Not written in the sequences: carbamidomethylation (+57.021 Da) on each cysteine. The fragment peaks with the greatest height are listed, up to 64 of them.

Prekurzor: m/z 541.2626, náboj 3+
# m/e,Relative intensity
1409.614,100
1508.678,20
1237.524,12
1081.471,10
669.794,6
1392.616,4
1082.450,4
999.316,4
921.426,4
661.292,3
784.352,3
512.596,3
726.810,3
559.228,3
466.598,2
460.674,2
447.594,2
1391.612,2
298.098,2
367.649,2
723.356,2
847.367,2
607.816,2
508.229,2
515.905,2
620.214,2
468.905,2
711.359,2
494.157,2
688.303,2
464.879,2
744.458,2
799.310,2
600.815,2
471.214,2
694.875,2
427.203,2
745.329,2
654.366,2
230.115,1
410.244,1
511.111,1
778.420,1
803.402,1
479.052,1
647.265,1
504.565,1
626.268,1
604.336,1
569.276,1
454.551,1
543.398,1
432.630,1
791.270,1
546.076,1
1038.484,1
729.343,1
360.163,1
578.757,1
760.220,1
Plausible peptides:
#1 IVATGVCHTDEYTR (0.90)
Monoisotopic mass: 1620.7566 Da
Precursor error: +5.8 ppm
Bonds covered: 5 of 13
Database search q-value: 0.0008
Measured neutral mass: 1620.766 Da
Stretches of unproven order: G5-H8, T9-R14
Assigned peaks: 784.352: y6, 1237.524: y10, 669.794: y11 2+, 1409.614: y12, 1508.678: y13, 1391.612: y12-H2O, 230.115: int(ATG), 298.098: int(CH)

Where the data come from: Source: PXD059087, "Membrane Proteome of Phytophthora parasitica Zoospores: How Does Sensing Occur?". The sample originates from Phytophthora nicotianae. Sample conditions: material: zoospore flagella membrane fraction; time: zoospore stage; medium: V8 liquid medium, then 2% water agar for 7 days, zoospores released in water; extract: membrane-enriched (Mem-PER), SDS-PAGE gel band in-gel tryptic digest. Enzymatic digestion was performed using trypsin. The instrument in this experiment was timsTOF Pro.